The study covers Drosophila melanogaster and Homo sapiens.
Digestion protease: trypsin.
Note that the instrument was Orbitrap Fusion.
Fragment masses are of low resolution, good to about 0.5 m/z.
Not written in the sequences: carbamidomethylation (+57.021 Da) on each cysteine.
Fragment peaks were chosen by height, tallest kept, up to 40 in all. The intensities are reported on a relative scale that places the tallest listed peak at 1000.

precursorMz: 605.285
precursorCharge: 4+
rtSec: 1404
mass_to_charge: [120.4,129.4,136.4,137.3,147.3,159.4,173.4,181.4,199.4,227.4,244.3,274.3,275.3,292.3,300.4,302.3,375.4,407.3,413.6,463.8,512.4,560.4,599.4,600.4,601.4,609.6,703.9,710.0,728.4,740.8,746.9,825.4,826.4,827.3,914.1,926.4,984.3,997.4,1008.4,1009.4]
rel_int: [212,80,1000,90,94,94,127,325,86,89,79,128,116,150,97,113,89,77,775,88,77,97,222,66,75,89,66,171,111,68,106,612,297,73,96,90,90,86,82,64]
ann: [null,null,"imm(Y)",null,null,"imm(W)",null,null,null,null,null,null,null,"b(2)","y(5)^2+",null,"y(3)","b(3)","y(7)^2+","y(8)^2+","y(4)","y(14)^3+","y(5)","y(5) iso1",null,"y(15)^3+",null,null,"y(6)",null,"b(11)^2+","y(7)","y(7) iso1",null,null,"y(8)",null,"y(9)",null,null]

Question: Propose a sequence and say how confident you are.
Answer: YQDWFQDKYFATPESHSLR (confidence 0.99)